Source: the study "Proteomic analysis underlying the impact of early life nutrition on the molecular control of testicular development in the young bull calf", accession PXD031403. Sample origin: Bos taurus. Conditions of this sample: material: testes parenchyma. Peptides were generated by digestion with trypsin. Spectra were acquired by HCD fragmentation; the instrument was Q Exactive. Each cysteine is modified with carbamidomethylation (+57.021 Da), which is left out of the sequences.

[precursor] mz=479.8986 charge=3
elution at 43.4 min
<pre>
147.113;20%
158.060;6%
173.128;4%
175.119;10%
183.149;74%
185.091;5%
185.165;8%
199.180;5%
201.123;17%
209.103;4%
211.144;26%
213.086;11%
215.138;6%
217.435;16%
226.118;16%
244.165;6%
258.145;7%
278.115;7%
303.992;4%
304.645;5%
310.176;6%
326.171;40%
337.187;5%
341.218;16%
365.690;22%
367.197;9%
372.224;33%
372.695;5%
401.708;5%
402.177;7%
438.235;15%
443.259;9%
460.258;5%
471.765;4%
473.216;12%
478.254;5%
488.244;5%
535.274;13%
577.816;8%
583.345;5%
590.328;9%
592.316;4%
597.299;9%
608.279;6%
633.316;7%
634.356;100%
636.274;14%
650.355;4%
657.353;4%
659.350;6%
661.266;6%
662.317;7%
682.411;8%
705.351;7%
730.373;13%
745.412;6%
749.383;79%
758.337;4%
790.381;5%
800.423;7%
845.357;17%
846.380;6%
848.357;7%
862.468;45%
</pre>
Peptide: TYHAYPDFAPQK (0.90)
Mods: none
Monoisotopic mass: 1436.6725 Da
Intensity explained: 16%
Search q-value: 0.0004
Fragment annotation:
147.113 → y1
372.224 → y3
443.259 → y4
590.328 → y5
705.351 → y6
401.708 → y7²⁺
402.177 → b3
473.216 → b4
636.274 → b5
848.357 → b7
258.145 → y2-NH3
608.279 → a5